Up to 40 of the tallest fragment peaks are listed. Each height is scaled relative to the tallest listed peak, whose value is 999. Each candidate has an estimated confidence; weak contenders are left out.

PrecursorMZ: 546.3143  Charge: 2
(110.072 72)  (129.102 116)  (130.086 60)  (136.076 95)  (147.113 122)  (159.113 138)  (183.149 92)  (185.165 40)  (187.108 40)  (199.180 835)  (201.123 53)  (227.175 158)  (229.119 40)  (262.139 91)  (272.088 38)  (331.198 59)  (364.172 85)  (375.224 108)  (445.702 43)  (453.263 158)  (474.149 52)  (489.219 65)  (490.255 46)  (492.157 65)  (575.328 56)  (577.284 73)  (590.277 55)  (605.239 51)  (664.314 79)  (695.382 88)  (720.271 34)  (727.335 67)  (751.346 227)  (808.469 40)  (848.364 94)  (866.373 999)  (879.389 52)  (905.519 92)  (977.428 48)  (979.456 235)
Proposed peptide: SVPINLHPSK
Certainty: 85%
Other contenders: SVPINIHPSK, probability 10%
Molecular formula: C49H82N14O14
Calculated monoisotopic mass: 1090.6135 Da
Explained intensity: 20%
Bonds covered: 5 of 9
Peaks accounted for for the leading candidate:
110.072 → imm H
129.102 → y1-H2O
130.086 → y1-NH3
147.113 → y1
159.113 → a2
187.108 → b2
331.198 → y3
453.263 → y8^2
695.382 → y6
808.469 → y7
905.519 → y8

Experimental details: The protease used was trypsin. Which fragmentation method? HCD.